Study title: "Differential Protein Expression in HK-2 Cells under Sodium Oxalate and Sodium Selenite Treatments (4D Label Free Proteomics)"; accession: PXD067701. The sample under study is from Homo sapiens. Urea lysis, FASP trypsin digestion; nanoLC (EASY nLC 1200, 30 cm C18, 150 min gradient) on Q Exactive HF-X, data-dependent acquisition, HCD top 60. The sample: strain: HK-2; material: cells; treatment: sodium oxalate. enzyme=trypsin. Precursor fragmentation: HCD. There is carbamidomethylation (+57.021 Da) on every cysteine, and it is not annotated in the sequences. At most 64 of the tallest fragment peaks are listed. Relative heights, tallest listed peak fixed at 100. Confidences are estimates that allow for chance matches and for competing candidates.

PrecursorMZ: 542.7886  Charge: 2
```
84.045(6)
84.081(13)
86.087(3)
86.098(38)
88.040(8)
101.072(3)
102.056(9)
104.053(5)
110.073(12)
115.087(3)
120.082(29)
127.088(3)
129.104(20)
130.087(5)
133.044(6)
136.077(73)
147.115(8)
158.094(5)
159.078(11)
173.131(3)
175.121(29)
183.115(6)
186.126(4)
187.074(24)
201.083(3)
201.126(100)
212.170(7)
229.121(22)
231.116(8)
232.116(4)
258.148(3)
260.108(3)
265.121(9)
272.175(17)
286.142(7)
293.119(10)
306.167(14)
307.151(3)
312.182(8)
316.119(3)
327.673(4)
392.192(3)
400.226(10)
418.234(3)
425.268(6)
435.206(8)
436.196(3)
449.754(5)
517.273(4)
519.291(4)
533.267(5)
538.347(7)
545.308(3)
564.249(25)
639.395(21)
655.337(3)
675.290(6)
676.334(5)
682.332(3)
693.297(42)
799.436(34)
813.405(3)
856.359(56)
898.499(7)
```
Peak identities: imm L/I (86.098); y6 (799.436); y1 (175.121); b2 (187.074); y5 (639.395); imm H (110.073); a2 (159.078); y6++ (400.226); a1 (88.040); y2 (312.182); y4 (538.347); b3 (286.142); y7 (898.499); imm C(cam) (133.044); y3 (425.268); y7++ (449.754); y1-NH3 (158.094); a3 (258.148)
Top candidate: DAVCTLIHR
Confidence in the match: confident
Mods: only the fixed ones; Molecular formula: C45H77N15O14S; Mass error: +12.1 ppm; Backbone bonds with an ion: 7 of 8; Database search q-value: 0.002; Neutral mass: 1083.563 Da; Residues whose order the peaks leave open: D1-A2